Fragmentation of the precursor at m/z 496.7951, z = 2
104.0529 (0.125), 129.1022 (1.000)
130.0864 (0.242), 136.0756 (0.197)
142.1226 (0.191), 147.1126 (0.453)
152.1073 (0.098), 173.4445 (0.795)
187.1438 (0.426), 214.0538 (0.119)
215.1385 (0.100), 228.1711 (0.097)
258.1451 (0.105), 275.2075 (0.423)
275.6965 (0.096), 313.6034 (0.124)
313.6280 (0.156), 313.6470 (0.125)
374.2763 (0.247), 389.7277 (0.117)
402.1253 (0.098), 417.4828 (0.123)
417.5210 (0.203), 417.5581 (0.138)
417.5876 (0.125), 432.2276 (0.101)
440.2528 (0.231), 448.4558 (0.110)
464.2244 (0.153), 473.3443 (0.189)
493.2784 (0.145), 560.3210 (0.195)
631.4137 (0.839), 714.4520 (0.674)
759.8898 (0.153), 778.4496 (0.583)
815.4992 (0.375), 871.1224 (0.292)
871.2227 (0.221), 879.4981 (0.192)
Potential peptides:
1. LTM[Oxidation]SAVVKK	0.95
Mods: oxidation on M3 | Formula: C43H81N11O13S | Mass error: +2.1 ppm | Matched intensity: 62% | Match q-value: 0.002 | Organism: Homo sapiens | Stretches of unproven order: S4-A5
Labelled peaks: 147.1126 -> y1+ | 275.2075 -> y2+ | 374.2763 -> y3+ | 473.3443 -> y4+ | 631.4137 -> y6+ | 778.4496 -> y7+ | 389.7277 -> y7++ | 879.4981 -> y8+ | 440.2528 -> y8++ | 215.1385 -> b2+ | 129.1022 -> y1-H2O+ | 130.0864 -> y1-NH3+ | 714.4520 -> y7-CH4SO+ | 815.4992 -> y8-CH4SO+ | 187.1438 -> a2+ | 228.1711 -> int(VK) | 258.1451 -> int(SAV) | 104.0529 -> imm M

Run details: Material from Homo sapiens was analysed. The peptides were not produced by a protease digestion step. The instrument used was Orbitrap Fusion.